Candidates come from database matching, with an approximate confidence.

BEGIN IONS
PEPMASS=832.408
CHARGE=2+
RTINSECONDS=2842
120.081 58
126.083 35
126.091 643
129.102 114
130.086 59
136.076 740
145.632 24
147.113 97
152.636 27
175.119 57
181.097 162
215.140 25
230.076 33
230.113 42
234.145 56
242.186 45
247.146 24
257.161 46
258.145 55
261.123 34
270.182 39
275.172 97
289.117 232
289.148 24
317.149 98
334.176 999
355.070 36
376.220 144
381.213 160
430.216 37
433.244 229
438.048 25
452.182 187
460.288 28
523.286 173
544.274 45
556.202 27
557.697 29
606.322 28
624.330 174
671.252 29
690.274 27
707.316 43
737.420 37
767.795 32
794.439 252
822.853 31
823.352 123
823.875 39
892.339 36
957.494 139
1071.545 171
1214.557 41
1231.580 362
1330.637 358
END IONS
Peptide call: [Acetyl]-YKVC[Carbamidomethyl]NYGLTFTQK (75%) / YK[Acetyl]VC[Carbamidomethyl]NYGLTFTQK (15%)
The site of the modification is ambiguous.
From protein: Non-selective voltage-gated ion channel VDAC3 (Vdac3, Q60931) | Protein positions: 62-74 | Neutral mass: 1662.801 Da
Assignments under the best match: F immonium at 120.081 | y1-H2O at 129.102 | y1-NH3 at 130.086 | Y immonium at 136.076 | y1 at 147.113 | int. LT at 215.140 | int. TQ at 230.113 | y2-H2O at 257.161 | y2-NH3 at 258.145 | y2 at 275.172 | b2-NH3 at 317.149 | b2 at 334.176 | y3 at 376.220 | b3 at 433.244 | y4 at 523.286 | y5-H2O at 606.322 | y5 at 624.330 | b5 at 707.316 | y6 at 737.420 | y7 at 794.439 | y8 at 957.494 | y9 at 1071.545 | y10-NH3 at 1214.557 | y10 at 1231.580 | y11 at 1330.637

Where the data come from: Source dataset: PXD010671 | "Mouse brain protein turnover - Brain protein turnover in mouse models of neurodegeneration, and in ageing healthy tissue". The sample was obtained from Mus musculus. The sample: medium: heavy lysine (13C6-lysine) diet. Digestion protease: trypsin. For these measurements the instrument was Q Exactive and fragmentation was done by HCD.